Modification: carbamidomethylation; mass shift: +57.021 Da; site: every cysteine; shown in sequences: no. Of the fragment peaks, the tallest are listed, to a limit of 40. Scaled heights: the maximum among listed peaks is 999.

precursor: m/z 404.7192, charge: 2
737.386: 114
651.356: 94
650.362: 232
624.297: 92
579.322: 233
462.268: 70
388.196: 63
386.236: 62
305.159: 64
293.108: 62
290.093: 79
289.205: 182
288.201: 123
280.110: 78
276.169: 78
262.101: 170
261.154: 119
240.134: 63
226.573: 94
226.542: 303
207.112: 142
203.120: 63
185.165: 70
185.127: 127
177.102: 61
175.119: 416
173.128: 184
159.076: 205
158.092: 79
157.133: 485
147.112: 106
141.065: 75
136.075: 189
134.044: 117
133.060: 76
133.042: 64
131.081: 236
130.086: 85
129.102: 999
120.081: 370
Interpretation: ASAGTVFR, 98%
Backbone bonds with an ion: 4 of 7 | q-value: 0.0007 | From protein: 23S rRNA (Guanosine(2251)-2'-O)-methyltransferase RlmB (CBS1_03910, A0ABX5QRF9) | Location: 131-138 | Order taken from the database: G4-F7
Fragment annotation: 175.119 y1 | 579.322 y5 | 650.362 y6 | 737.386 y7 | 159.076 b2 | 158.092 y1-NH3 | 305.159 y2-NH3 | 141.065 b2-H2O | 131.081 a2 | 120.081 Imm-F

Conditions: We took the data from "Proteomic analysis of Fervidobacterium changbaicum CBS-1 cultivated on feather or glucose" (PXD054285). The analysed material came from Fervidobacterium changbaicum. The sample: strain: CBS-1; genome: CP026721. The protein sample was treated with trypsin for digestion. The instrument used was Orbitrap Exploris 480.